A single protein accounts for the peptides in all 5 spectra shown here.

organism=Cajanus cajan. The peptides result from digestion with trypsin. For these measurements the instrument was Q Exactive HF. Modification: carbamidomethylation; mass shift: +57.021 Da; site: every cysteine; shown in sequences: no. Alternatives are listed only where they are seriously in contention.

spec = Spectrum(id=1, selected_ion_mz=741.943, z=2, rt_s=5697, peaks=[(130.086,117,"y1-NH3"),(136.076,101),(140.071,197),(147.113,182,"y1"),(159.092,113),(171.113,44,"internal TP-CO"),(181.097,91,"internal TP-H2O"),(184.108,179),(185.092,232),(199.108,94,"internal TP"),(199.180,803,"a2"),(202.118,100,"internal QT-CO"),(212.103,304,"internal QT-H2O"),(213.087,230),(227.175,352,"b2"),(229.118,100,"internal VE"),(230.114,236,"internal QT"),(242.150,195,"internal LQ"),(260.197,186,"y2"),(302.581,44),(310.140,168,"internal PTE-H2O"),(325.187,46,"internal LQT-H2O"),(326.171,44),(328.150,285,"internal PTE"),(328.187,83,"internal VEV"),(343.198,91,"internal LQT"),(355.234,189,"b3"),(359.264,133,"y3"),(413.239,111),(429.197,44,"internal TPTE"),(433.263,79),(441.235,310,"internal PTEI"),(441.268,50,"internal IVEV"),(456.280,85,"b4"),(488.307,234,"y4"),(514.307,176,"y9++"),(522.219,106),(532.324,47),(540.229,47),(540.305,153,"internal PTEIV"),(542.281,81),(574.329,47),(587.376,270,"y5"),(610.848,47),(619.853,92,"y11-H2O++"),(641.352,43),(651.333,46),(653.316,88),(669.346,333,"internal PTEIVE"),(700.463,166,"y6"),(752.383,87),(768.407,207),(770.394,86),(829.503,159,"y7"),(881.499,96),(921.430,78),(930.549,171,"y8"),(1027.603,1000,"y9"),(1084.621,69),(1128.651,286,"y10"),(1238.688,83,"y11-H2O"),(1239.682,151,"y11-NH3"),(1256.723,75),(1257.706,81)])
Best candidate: LLQTPTEIVEVLK (high, 99%)

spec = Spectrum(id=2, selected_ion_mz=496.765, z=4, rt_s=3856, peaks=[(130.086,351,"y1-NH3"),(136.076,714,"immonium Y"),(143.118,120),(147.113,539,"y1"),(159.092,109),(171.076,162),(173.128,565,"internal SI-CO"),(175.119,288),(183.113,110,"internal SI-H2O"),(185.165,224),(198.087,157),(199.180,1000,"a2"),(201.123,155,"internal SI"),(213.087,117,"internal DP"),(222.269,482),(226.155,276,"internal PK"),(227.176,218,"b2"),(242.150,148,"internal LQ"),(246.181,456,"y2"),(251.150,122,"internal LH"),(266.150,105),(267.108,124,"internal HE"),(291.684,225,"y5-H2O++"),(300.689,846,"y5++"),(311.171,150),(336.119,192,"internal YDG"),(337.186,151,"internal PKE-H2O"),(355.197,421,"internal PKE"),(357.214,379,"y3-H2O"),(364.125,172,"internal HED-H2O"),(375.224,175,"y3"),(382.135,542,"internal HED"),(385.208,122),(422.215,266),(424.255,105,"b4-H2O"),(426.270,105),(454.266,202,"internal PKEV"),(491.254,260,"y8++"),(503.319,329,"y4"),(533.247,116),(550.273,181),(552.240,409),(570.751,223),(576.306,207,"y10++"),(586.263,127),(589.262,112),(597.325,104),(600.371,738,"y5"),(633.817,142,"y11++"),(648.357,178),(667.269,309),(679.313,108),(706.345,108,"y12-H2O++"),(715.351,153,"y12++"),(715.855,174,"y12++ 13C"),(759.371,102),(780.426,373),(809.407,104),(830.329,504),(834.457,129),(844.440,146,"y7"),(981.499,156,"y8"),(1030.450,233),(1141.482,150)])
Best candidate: LLQSIYDGLHEDPKEVK (high, 99%)

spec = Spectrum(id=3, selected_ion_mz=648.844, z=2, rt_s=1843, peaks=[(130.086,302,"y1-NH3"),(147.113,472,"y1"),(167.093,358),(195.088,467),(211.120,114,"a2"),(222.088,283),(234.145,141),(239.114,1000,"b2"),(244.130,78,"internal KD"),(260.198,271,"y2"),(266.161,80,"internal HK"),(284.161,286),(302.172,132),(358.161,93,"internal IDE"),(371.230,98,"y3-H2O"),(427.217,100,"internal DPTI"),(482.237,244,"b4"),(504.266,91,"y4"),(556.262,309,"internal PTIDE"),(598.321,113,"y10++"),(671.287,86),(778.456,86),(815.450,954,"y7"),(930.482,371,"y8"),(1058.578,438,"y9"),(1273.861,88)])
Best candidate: THKDPTIDEIK (high, 99%)

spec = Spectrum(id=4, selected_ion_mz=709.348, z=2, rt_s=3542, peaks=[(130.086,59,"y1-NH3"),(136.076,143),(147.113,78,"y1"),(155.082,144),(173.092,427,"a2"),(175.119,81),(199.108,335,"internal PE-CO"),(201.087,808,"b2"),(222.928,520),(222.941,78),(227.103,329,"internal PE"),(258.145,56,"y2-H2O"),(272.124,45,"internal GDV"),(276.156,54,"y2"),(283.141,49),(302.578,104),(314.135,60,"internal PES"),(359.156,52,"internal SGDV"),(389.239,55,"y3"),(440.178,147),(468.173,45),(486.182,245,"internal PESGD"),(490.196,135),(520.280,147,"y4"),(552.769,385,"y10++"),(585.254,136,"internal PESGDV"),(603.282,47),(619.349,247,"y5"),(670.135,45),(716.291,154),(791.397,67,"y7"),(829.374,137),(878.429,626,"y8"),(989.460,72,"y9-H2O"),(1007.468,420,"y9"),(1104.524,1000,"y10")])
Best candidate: AEIPESGDVMIEK (high, 99%)

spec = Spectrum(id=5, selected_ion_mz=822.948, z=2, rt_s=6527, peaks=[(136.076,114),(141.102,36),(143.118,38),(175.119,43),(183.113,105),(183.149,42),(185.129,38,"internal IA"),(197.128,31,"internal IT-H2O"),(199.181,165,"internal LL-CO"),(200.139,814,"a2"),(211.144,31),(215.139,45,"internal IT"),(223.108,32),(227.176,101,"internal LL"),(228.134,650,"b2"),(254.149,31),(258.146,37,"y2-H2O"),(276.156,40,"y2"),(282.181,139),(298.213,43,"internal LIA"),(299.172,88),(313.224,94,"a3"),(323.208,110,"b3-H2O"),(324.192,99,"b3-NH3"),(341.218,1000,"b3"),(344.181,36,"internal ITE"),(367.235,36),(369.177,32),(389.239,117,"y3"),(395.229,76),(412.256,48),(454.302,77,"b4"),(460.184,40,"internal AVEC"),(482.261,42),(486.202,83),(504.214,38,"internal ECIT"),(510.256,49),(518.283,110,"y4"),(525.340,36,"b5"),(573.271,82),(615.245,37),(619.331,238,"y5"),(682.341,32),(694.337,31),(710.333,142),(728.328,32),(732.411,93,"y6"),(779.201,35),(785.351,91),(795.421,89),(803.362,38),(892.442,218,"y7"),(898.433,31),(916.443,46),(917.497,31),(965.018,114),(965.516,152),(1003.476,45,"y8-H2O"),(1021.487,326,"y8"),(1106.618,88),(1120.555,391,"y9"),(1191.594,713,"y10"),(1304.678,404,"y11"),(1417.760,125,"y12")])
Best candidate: NLLIAVECITELEK (high, 99%)

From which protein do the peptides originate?
Protein SIEVE ELEMENT OCCLUSION B (KK1_032016, A0A151RV10).

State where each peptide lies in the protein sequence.
NLLIAVECITELEK (185-198), LLQTPTEIVEVLK (287-299), LLQSIYDGLHEDPKEVK (347-363), THKDPTIDEIK (554-564), AEIPESGDVMIEK (678-690).

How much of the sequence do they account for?
68 of 695 amino acid residues (10%).